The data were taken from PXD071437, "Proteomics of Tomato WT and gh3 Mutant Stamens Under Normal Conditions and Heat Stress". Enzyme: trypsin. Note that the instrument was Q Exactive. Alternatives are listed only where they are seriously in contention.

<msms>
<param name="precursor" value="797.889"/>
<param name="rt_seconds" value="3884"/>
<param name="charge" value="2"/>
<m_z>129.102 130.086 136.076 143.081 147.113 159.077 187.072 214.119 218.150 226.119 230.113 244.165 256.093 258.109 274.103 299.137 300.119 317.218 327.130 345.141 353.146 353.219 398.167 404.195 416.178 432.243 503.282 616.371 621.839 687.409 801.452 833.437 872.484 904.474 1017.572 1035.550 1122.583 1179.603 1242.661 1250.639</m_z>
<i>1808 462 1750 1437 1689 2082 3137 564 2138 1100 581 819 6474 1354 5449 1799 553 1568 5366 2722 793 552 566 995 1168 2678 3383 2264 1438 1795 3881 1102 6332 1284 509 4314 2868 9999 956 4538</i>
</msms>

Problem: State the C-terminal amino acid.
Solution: The residue is lysine (K).

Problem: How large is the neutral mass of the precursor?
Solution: First m/z − 1.00728, then × 2: 1593.763 Da.

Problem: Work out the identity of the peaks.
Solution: y1 +K 147.113 | y2 +A 218.150 | y3 +V 317.218 | y4 +D 432.243 | y5 +A 503.282 | y6 +L 616.371 | y7 +A 687.409 | y8 +N 801.452 | y9 +A 872.484 | y10 +Y 1035.550 | y11 +S 1122.583 | y12 +G 1179.603 | y13 +A 1250.639 | b2 +AD 187.072 | b3 +S 274.103 | b4 +A 345.141 | b5 +A 416.178 | y1-H2O 129.102 | y1-NH3 130.086 | b3-H2O 256.093 | b4-H2O 327.130 | b5-H2O 398.167 | a2 159.077 | internal AA 143.081 | internal SAA 230.113 | immonium Y 136.076

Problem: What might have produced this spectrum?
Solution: ADSAAGSYANALADVAK
ID confidence: 0.99

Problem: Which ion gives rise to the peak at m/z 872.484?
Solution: The peak at m/z 872.484 is y9: the last 9 residues (ANALADVAK), charge 1+.

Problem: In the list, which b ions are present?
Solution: b2, b3, b4 and b5.